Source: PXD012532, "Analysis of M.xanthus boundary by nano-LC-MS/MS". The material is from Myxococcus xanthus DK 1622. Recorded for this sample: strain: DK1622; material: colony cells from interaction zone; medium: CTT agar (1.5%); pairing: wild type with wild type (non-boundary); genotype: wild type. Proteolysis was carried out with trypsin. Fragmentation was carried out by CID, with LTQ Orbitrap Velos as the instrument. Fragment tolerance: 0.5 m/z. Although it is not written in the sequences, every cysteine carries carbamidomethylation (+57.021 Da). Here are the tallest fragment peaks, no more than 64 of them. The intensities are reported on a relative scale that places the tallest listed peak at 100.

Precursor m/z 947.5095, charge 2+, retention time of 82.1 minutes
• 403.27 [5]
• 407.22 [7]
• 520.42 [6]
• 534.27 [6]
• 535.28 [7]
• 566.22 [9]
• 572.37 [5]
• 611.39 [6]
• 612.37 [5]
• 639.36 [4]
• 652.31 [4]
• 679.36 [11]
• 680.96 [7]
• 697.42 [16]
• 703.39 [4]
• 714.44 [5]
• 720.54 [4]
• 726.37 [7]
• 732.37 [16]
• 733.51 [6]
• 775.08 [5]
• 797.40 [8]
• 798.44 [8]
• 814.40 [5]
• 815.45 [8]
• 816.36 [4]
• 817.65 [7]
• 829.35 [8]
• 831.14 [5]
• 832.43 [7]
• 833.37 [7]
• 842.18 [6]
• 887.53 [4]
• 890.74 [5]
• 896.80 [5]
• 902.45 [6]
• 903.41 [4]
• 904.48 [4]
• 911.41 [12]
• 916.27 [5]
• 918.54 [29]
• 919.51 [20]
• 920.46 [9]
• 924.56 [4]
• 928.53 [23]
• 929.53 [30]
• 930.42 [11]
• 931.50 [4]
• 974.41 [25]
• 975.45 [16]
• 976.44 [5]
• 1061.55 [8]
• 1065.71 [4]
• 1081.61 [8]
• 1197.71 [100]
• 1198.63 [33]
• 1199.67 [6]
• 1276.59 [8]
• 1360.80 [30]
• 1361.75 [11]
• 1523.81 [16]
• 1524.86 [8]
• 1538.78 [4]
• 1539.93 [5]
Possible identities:
#1 LSAVYYPDGVDAALVGGVK (probable, 90%)
Mods: none | Calculated mass: 1892.9884 Da | Intensity explained: 40% | Species: Myxococcus xanthus | Termini: one end was not made by the enzyme | Order not fixed by the main ion series: L1-V4, P7-G9, L14-K19
Identified fragments:
• 403.27 [5] unknown
• 407.22 [7] unknown
• 520.42 [6] unknown
• 534.27 [6] b5
• 535.28 [7] unknown
• 566.22 [9] unknown
• 572.37 [5] y6
• 611.39 [6] unknown
• 612.37 [5] unknown
• 639.36 [4] unknown
• 652.31 [4] unknown
• 679.36 [11] b6-H2O
• 680.96 [7] y14++
• 697.42 [16] b6
• 703.39 [4] unknown
• 714.44 [5] y8
• 720.54 [4] unknown
• 726.37 [7] unknown
• 732.37 [16] unknown
• 733.51 [6] unknown
• 775.08 [5] unknown
• 797.40 [8] unknown
• 798.44 [8] unknown
• 814.40 [5] unknown
• 815.45 [8] unknown
• 816.36 [4] unknown
• 817.65 [7] unknown
• 829.35 [8] unknown
• 831.14 [5] unknown
• 832.43 [7] unknown
• 833.37 [7] unknown
• 842.18 [6] unknown
• 887.53 [4] unknown
• 890.74 [5] unknown
• 896.80 [5] unknown
• 902.45 [6] unknown
• 903.41 [4] unknown
• 904.48 [4] unknown
• 911.41 [12] unknown
• 916.27 [5] unknown
• 918.54 [29] unknown
• 919.51 [20] unknown
• 920.46 [9] unknown
• 924.56 [4] unknown
• 928.53 [23] y10
• 929.53 [30] unknown
• 930.42 [11] unknown
• 931.50 [4] unknown
• 974.41 [25] unknown
• 975.45 [16] unknown
• 976.44 [5] unknown
• 1061.55 [8] unknown
• 1065.71 [4] b10
• 1081.61 [8] unknown
• 1197.71 [100] y13
• 1198.63 [33] y13 13C
• 1199.67 [6] unknown
• 1276.59 [8] unknown
• 1360.80 [30] y14
• 1361.75 [11] y14 13C
• 1523.81 [16] y15
• 1524.86 [8] y15 13C
• 1538.78 [4] unknown
• 1539.93 [5] unknown